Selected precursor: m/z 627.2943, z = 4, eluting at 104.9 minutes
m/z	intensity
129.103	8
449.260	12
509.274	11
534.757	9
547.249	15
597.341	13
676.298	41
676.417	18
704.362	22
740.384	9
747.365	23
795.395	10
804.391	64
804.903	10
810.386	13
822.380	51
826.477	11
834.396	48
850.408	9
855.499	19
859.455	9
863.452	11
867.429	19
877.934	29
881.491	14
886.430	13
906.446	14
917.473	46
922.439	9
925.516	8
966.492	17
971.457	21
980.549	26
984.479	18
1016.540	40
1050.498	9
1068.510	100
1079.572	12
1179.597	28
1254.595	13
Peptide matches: {"VC(+57.02)AAFDAKPYEWPHSAEEAATR": 0.90}
Mods: carbamidomethylation on C2 | Share of listed intensity explained: 33% | Backbone bonds with an ion: 7 of 21 | Neutral mass: 2505.148 Da
Peak annotations: 534.757 y10++, 747.365 y7+, 822.380 y14++, 834.396 y8+, 886.430 y15++, 971.457 y9+, 1050.498 y10-H2O+, 1068.510 y10+, 1254.595 y11+

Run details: Species listed for the study: Homo sapiens and Toxoplasma gondii RH. The sample: strain: RH AP2XII-1 mAID / AP2XI-2 mAID; material: infected human foreskin fibroblast cells; genotype: AP2XII-1 and AP2XI-2 conditional double knockdown (auxin-inducible degron); treatment: indole-3-acetic acid (AP2 depletion); time: 48 h; medium: DMEM with 10% fetal bovine serum. Proteolysis: trypsin. Instrument for these spectra: Q Exactive HF.